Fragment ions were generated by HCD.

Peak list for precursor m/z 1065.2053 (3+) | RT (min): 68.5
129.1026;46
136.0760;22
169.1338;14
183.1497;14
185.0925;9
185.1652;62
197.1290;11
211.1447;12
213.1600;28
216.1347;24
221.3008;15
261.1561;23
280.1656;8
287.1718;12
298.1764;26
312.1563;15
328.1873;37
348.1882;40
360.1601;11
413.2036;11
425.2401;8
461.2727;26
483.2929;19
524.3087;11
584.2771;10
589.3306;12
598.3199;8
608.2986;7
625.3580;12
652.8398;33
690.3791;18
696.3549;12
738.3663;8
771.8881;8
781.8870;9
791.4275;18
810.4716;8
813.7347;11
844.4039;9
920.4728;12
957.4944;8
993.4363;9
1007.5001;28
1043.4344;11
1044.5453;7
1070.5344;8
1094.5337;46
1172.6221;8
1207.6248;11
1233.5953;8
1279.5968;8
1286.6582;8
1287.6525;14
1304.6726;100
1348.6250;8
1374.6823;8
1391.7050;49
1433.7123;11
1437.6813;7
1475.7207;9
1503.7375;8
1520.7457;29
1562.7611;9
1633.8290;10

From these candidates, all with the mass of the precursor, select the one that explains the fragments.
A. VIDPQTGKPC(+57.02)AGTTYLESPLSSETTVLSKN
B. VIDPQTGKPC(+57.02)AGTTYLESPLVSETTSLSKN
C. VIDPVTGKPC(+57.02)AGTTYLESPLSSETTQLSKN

Option C, VIDPVTGKPC(+57.02)AGTTYLESPLSSETTQLSKN. Matches among the b and y ions: 7 for A, 7 for B and 23 for C.

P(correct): 0.99
Annotation: {"136.0760": "immonium Y", "169.1338": "int PV-CO", "183.1497": "int PL-CO", "185.0925": "int SP", "185.1652": "a2", "197.1290": "int PV", "211.1447": "int PL", "213.1600": "b2", "216.1347": "int SK", "261.1561": "y2", "280.1656": "int PVT-H2O", "287.1718": "int TGK", "298.1764": "int PVT", "312.1563": "int DPV", "328.1873": "b3", "348.1882": "y3", "413.2036": "int DPVT", "425.2401": "b4", "461.2727": "y4", "483.2929": "int PVTGK", "524.3087": "b5", "589.3306": "y5", "625.3580": "b6", "652.8398": "y12++", "690.3791": "y6", "696.3549": "y13++", "771.8881": "b15-H2O++", "791.4275": "y7", "810.4716": "b8", "920.4728": "y8", "1007.5001": "y9", "1094.5337": "y10", "1207.6248": "y11", "1286.6582": "y12-H2O", "1287.6525": "y12-NH3", "1304.6726": "y12", "1374.6823": "y13-NH3", "1391.7050": "y13", "1433.7123": "y27++", "1520.7457": "y14", "1633.8290": "y15"}